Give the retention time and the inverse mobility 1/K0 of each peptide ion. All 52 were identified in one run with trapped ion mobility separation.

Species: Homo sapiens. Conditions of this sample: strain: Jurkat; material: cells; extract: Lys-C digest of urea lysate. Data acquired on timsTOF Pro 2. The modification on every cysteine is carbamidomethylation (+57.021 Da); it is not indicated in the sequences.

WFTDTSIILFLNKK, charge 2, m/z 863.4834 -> 1/K0 1.142, RT 45.9 min
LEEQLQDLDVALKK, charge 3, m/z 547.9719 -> 1/K0 0.805, RT 32.8 min
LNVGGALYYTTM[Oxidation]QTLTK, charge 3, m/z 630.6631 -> 1/K0 0.842, RT 50.9 min
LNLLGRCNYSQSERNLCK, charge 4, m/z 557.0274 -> 1/K0 0.841, RT 25.9 min
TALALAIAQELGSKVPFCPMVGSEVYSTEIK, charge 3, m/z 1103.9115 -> 1/K0 1.154, RT 51.5 min
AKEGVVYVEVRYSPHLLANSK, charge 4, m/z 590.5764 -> 1/K0 0.914, RT 29.3 min
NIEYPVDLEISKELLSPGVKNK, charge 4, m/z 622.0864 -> 1/K0 0.868, RT 39.3 min
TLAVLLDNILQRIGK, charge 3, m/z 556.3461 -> 1/K0 0.794, RT 52.7 min
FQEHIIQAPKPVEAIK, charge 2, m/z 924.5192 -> 1/K0 1.149, RT 27.6 min
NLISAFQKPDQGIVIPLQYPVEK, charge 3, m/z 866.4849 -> 1/K0 0.976, RT 43.1 min
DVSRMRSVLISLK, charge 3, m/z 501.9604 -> 1/K0 0.790, RT 31.8 min
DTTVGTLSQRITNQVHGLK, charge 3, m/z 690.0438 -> 1/K0 0.920, RT 32.8 min
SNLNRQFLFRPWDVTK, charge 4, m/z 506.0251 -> 1/K0 0.812, RT 35.1 min
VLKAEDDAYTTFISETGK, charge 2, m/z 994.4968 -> 1/K0 1.157, RT 33.0 min
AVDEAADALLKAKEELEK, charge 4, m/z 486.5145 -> 1/K0 0.773, RT 35.1 min
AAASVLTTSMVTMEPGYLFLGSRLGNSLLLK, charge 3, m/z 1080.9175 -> 1/K0 1.256, RT 52.2 min
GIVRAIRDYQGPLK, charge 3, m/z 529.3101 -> 1/K0 0.784, RT 26.3 min
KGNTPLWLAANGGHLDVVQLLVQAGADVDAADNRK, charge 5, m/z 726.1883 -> 1/K0 0.968, RT 47.9 min
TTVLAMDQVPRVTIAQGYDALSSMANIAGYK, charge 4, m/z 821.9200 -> 1/K0 1.059, RT 49.6 min
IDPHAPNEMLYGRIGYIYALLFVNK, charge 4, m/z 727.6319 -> 1/K0 0.825, RT 51.5 min
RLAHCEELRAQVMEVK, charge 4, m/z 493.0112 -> 1/K0 0.845, RT 22.9 min
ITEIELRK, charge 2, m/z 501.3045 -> 1/K0 0.826, RT 22.1 min
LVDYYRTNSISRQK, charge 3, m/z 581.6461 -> 1/K0 0.824, RT 21.2 min
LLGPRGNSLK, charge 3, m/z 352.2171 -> 1/K0 0.724, RT 19.8 min
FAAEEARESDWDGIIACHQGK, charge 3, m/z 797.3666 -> 1/K0 1.008, RT 30.1 min
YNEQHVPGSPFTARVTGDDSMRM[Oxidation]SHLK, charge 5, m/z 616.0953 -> 1/K0 0.891, RT 25.4 min
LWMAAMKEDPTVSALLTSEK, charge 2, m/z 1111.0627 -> 1/K0 1.269, RT 41.1 min
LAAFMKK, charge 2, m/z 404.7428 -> 1/K0 0.752, RT 20.4 min
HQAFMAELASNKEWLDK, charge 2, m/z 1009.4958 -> 1/K0 1.214, RT 33.2 min
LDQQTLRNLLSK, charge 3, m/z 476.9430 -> 1/K0 0.753, RT 34.0 min
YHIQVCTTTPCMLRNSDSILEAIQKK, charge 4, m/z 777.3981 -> 1/K0 0.987, RT 36.4 min
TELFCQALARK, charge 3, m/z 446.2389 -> 1/K0 0.721, RT 28.1 min
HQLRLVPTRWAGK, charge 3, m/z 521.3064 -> 1/K0 0.820, RT 24.1 min
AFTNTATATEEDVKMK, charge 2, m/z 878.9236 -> 1/K0 1.148, RT 24.2 min
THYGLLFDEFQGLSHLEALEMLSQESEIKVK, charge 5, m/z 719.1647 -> 1/K0 0.916, RT 49.0 min
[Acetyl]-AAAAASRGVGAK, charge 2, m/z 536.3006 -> 1/K0 0.858, RT 19.0 min
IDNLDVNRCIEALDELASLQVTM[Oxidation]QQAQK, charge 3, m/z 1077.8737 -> 1/K0 1.123, RT 46.2 min
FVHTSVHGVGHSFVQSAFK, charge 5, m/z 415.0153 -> 1/K0 0.789, RT 25.8 min
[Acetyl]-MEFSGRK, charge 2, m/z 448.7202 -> 1/K0 0.790, RT 23.7 min
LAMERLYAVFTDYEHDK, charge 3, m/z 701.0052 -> 1/K0 0.941, RT 40.2 min
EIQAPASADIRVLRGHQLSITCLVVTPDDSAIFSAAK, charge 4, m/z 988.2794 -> 1/K0 0.971, RT 41.6 min
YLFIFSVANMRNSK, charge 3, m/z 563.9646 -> 1/K0 0.835, RT 41.2 min
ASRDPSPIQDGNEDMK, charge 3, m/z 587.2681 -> 1/K0 0.803, RT 19.8 min
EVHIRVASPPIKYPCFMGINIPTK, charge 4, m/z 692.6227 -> 1/K0 0.982, RT 37.5 min
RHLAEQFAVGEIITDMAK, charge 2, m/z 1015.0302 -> 1/K0 1.169, RT 38.1 min
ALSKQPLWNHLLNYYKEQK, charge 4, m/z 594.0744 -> 1/K0 0.850, RT 33.6 min
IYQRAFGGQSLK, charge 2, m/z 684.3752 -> 1/K0 0.980, RT 22.5 min
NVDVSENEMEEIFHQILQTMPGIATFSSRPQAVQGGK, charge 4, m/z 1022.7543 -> 1/K0 1.150, RT 56.2 min
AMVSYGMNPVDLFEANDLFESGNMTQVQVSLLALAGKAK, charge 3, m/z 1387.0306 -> 1/K0 1.186, RT 56.2 min
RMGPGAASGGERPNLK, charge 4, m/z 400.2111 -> 1/K0 0.774, RT 17.2 min
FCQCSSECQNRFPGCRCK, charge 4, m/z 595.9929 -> 1/K0 0.829, RT 18.8 min
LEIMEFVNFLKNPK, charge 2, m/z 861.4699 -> 1/K0 1.153, RT 47.7 min